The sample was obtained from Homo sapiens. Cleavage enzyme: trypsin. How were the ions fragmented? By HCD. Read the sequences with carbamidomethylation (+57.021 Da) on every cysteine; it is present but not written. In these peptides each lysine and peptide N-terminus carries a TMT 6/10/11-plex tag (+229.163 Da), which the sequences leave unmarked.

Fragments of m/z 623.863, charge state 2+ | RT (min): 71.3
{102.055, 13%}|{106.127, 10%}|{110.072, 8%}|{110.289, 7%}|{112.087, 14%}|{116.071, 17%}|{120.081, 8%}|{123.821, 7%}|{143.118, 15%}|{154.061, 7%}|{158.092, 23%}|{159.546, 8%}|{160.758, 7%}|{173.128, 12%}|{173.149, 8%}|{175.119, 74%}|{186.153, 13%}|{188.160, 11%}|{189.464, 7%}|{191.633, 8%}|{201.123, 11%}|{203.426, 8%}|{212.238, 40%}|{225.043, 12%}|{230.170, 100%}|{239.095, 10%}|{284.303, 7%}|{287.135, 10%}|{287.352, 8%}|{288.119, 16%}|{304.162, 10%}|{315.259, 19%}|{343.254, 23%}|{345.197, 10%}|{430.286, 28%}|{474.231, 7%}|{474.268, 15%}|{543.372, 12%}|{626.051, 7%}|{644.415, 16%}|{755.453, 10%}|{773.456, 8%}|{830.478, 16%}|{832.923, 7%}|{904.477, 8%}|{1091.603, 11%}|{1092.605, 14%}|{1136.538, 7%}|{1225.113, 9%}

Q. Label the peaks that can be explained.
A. y1 +R 175.119, y2 +E 304.162, y4 +GI 474.268, y8 904.477, b1 +I 343.254, b2 +S 430.286, b3 +I 543.372, b4 +T 644.415, b5 +E 773.456, b6 +G 830.478, y1-NH3 158.092, y2-NH3 287.135, b5-H2O 755.453, a1 315.259, internal TEG 288.119, imm(E) 102.055, imm(R-NH3) 112.087, tag ion 230.170

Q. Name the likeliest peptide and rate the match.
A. ISITEGIER (confidence 99%)